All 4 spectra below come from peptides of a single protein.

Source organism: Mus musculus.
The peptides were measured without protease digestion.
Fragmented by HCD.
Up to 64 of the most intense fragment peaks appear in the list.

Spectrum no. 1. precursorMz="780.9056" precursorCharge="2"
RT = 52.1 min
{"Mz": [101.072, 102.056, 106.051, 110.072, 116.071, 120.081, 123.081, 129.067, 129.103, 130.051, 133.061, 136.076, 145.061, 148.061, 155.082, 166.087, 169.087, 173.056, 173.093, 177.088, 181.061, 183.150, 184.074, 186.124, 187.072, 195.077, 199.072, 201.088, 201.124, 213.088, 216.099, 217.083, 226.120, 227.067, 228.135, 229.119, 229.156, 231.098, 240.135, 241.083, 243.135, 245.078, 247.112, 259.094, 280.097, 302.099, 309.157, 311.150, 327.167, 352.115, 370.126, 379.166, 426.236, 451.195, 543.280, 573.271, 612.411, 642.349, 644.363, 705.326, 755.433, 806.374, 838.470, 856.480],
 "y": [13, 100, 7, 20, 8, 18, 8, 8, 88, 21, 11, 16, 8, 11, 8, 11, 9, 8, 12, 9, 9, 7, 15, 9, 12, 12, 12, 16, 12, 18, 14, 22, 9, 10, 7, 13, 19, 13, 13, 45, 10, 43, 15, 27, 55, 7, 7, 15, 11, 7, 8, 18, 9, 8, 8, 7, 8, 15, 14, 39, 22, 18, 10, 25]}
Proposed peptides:
1. DELGKVLTPTQVM(ox)N - almost certain, 99%
Matched peaks: 101.072 is immonium Q; 102.056 is immonium E; 133.061 is y1; 216.099 is y2-CH4SO; 217.083 is a2; 227.067 is b2-H2O; 245.078 is b2; 280.097 is y2; 309.157 is int PTQ-H2O; 327.167 is int PTQ; 379.166 is y3; 426.236 is int PTQV; 543.280 is b5; 573.271 is int PTQVM(ox); 642.349 is b6; 705.326 is y6; 755.433 is b7; 806.374 is y7; 838.470 is b8-H2O; 856.480 is b8

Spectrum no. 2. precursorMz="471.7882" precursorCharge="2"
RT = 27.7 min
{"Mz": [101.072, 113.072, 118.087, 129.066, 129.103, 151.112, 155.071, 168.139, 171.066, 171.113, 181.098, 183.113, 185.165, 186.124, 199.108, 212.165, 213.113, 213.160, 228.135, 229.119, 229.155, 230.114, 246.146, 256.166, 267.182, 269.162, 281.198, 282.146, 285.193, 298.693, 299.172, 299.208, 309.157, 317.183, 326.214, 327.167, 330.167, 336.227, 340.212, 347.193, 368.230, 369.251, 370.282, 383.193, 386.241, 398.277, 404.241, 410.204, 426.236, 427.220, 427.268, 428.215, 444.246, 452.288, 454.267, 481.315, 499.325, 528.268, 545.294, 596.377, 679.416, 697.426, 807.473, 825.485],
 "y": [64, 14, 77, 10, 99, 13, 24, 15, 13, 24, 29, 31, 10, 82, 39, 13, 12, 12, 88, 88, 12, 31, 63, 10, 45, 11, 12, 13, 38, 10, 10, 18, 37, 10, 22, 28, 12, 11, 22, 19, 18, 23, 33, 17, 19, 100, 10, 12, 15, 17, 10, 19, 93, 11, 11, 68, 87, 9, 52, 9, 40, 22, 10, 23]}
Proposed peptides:
1. GKVLTPTQV - almost certain, 99%
Matched peaks: 101.072 is immonium Q; 118.087 is y1; 171.113 is int TP-CO; 181.098 is int TP-H2O; 185.165 is int VL-CO; 186.124 is b2; 199.108 is int TP; 213.160 is int VL; 228.135 is y2-H2O; 229.119 is y2-NH3; 230.114 is int TQ; 246.146 is y2; 267.182 is b3-H2O; 285.193 is b3; 298.693 is b6^2; 309.157 is int PTQ-H2O; 327.167 is int PTQ; 330.167 is y3-NH3; 340.212 is b7-H2O^2; 347.193 is y3; 370.282 is a4; 398.277 is b4; 404.241 is b8-H2O^2; 426.236 is y4-H2O; 427.220 is y4-NH3; 428.215 is int TPTQ; 444.246 is y4; 481.315 is b5-H2O; 499.325 is b5; 528.268 is y5-NH3; 545.294 is y5; 596.377 is b6; 679.416 is b7-H2O; 697.426 is b7; 807.473 is b8-H2O; 825.485 is b8

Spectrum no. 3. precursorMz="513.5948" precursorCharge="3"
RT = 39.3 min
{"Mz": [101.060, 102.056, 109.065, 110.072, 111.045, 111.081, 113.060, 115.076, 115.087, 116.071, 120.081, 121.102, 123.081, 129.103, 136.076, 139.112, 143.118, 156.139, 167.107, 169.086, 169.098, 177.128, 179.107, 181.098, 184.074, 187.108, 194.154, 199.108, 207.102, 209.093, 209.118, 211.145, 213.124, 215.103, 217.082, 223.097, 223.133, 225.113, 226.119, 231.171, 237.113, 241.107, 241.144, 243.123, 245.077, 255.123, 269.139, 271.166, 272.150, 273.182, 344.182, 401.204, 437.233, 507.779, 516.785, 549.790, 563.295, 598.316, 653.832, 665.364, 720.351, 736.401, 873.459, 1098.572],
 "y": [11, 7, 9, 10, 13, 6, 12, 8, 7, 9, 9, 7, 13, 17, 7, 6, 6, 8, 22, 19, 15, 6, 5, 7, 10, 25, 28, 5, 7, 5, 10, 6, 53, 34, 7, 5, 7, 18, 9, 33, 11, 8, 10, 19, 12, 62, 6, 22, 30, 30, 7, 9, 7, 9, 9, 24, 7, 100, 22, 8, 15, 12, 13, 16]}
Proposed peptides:
1. VDEPPQHALRVDY - almost certain, 99%
Matched peaks: 102.056 is immonium E; 110.072 is immonium H; 136.076 is immonium Y; 187.108 is a2; 215.103 is b2; 437.233 is y7^2; 549.790 is y9^2; 563.295 is b10-H2O^2; 598.316 is y10^2; 653.832 is y11-H2O^2; 665.364 is y5; 720.351 is y12^2; 736.401 is y6; 873.459 is y7; 1098.572 is y9

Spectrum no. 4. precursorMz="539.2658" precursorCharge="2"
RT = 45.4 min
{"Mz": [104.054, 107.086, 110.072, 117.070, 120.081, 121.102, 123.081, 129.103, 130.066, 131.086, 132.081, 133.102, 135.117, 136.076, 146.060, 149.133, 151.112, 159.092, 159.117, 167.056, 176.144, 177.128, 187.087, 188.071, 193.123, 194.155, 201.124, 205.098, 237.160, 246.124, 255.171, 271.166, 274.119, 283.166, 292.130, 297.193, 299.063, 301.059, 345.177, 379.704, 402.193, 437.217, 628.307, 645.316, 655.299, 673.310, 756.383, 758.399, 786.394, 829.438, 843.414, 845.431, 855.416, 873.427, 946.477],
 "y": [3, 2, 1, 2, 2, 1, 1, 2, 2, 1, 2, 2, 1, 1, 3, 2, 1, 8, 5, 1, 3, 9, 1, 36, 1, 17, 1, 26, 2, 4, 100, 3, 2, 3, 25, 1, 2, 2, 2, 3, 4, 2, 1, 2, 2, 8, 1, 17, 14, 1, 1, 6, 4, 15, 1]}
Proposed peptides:
1. MNRPSSISW - almost certain, 99%
Matched peaks: 104.054 is immonium M; 159.092 is immonium W; 187.087 is y1-H2O; 205.098 is y1; 274.119 is y2-H2O; 292.130 is y2; 402.193 is b3; 437.217 is b8^2; 645.316 is a6; 655.299 is b6-H2O; 673.310 is b6; 758.399 is a7; 786.394 is b7; 845.431 is a8; 855.416 is b8-H2O; 873.427 is b8; 946.477 is y8

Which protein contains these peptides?
Phosphatidylethanolamine-binding protein 1 (Pebp1, P70296).

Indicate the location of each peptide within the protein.
VDEPPQHALRVDY (17-29), DELGKVLTPTQVMN (35-48), GKVLTPTQV (38-46), MNRPSSISW (47-55).

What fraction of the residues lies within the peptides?
34/187 residues (18%).